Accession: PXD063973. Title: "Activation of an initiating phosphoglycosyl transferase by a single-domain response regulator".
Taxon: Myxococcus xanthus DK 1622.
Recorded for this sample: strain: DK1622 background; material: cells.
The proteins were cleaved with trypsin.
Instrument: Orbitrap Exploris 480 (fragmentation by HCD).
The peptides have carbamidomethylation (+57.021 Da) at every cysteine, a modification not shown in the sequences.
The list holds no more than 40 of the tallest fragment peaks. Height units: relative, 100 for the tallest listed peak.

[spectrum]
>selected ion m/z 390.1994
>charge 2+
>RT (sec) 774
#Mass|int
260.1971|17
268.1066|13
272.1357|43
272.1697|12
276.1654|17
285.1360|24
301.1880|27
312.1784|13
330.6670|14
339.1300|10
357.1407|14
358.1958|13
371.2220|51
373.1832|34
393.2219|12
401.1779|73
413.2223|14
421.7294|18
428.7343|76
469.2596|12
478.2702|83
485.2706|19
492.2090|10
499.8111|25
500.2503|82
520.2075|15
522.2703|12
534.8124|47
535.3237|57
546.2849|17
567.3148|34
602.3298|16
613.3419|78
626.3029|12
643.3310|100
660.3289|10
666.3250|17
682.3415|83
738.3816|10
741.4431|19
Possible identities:
#1 PDGSYIK, probability 0.75
#2 something unlisted, probability 0.25
Fragment annotation:
- 260.1971: y2
- 339.1300: b4-H2O
- 357.1407: b4
- 492.2090: a5
- 520.2075: b5
- 567.3148: y5
- 682.3415: y6